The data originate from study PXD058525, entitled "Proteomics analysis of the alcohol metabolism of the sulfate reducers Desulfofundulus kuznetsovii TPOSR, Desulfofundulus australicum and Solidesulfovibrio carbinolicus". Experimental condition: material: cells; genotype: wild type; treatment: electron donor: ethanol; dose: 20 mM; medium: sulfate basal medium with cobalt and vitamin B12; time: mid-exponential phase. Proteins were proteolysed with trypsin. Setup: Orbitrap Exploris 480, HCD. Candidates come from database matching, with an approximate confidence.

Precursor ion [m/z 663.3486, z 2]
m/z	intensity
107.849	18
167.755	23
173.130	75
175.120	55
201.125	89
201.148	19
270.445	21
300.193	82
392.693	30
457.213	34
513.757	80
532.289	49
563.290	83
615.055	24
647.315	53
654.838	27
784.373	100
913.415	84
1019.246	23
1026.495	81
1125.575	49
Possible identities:
  SIVLEHDKNDR 99%
PTMs: none
Formula: C55H92N18O20
Calculated monoisotopic mass: 1324.6735 Da
Error: +6.9 ppm
Intensity explained: 88%
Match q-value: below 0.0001
Source protein: Cytochrome C biosynthesis protein (C3Y92_19465, A0A4P6I5E7)
Residues the ladder does not order: S1-I2, K8-D10
Assigned peaks:
mz,ion
784.37,y6
201.13,b2
913.42,y7
563.29,y9(2+)
300.19,b3
1026.50,y8
513.76,y8(2+)
173.13,a2
175.12,y1
647.32,y5
532.29,y4
1125.58,y9
457.21,y7(2+)
392.69,y6(2+)
654.84,parent-17(2+)